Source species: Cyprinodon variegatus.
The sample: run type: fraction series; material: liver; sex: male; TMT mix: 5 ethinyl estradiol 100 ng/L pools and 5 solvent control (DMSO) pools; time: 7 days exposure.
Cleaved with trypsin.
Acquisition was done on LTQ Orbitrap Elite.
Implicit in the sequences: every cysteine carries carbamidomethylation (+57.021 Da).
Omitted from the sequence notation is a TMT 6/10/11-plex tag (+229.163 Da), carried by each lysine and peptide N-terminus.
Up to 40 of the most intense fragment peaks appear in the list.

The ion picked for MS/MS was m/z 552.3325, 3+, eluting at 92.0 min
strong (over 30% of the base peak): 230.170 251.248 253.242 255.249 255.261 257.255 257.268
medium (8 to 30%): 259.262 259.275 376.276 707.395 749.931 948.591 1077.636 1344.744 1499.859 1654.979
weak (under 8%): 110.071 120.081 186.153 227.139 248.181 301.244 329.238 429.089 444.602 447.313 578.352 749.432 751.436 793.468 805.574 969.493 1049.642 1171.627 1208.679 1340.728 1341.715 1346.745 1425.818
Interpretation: VKFDEMAK, probability 90%
Modified residues: only the fixed ones; Calculated mass: 1653.9732 Da; Intensity explained: 24%; Backbone bonds with an ion: 6 of 7; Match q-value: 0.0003; Protein: High mobility group protein B2 (A0A3Q2DWK4); Taxon: Cyprinodon variegatus; Order not shown by the fragments: F3-D4
Ions assigned: 120.081 -> imm. F; 230.170 -> intact tag; 301.244 -> a1; 329.238 -> b1; 376.276 -> y1; 447.313 -> y2; 578.352 -> y3; 707.395 -> y4; 805.574 -> a3; 948.591 -> b4; 969.493 -> y6; 1049.642 -> a5; 1077.636 -> b5; 1208.679 -> b6; 1654.979 -> prec